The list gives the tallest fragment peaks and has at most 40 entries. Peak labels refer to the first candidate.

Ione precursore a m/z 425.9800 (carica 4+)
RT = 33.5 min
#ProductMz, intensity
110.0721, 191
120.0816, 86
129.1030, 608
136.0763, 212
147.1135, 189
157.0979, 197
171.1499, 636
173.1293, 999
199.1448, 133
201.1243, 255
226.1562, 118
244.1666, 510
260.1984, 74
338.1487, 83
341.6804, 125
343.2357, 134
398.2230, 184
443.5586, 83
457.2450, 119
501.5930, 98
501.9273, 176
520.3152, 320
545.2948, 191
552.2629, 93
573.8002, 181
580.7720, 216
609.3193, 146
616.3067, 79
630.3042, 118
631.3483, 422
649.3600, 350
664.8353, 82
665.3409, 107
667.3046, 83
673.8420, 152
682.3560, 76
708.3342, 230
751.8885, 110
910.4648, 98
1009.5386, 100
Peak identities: 147.11 (y1+); 244.17 (y2+); 343.24 (y3+); 545.29 (y5+); 682.36 (y6+); 341.68 (y6++); 398.22 (y7++); 910.46 (y8+); 1009.54 (y9+); 573.80 (y10++); 609.32 (y11++); 673.84 (y12++); 751.89 (y14++); 501.59 (y14+++); 199.14 (b2+); 129.10 (y1-H2O+); 226.16 (y2-H2O+); 664.84 (y12-H2O++); 171.15 (a2+); 338.15 (int(EAH)); 110.07 (immonium H); 501.93 (y14+++ isotope); 665.34 (y12-H2O++ isotope)
Candidate: VVGVEAHVDIHSDVPK - highly likely, 90%
Modified residues: none
Elemental formula: C75H121N21O24
Calculated mass: 1699.8893 Da
Mass error: +0.9 ppm
Protein: Protein-arginine deiminase type-1 (PADI1, Q9ULC6)
Species: Homo sapiens
Measured neutral mass: 1699.891 Da

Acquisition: The sample was taken from Homo sapiens. The technique used to fragment the peptides was HCD.